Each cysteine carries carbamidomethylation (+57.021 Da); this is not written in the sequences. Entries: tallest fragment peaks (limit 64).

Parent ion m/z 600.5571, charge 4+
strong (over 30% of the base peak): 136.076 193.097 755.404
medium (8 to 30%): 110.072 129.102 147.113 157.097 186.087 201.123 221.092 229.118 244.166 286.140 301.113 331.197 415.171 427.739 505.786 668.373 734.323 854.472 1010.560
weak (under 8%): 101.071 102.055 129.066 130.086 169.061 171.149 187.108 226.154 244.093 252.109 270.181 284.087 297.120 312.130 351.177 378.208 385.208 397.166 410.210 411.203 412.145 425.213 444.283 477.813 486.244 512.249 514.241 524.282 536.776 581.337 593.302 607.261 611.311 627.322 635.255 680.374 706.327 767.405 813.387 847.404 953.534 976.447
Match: GYYNHVLEGQDLGVVSSHISPK, 99%
Formula: C107H163N29O34 | Explained intensity: 86% | Bonds covered: 15 of 21 | From protein: N-acetylmuramoyl-L-alanine amidase (LOC106564993, A0A1S3L7S4) | Protein positions: 227-248 | Neutral mass: 2398.199 Da | Residues whose order the peaks leave open: G1-Y2, Y3-H5, G9-L12
Identified fragments: Imm-Q 101.071; Imm-E 102.055; Imm-H 110.072; y1-H2O 129.102; y1-NH3 130.086; Imm-Y 136.076; y1 147.113; y3-H2O++ 157.097; int(GQ) 186.087; int(VS) 187.108; a2 193.097; int(IS) 201.123; b2 221.092; y2-H2O 226.154; int(DL) 229.118; int(QD) 244.093; y2 244.166; int(NH) 252.109; int(LGV) 270.181; int(DLG) 286.140; int(GQD) 301.113; int(SSH) 312.130; y3 331.197; int(NHV) 351.177; y7++ 378.208; int(DLGV) 385.208; int(YNH) 415.171; int(SSHI) 425.213; y8++ 427.739; y4 444.283; y10++ 505.786; int(YNHV) 514.241; y5 581.337; a5 607.261; b5 635.255; y6 668.373; a6 706.327; b6 734.323; y7 755.404; b7 847.404; y8 854.472; y9 953.534; b8 976.447; y10 1010.560

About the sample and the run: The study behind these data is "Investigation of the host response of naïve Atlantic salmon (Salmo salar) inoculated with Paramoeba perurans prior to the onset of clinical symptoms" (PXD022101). The origin of the sample is Salmo salar. Sample details: material: blood serum. The digesting enzyme was trypsin. Mass spectrometer: Q Exactive. Fragmentation method: HCD.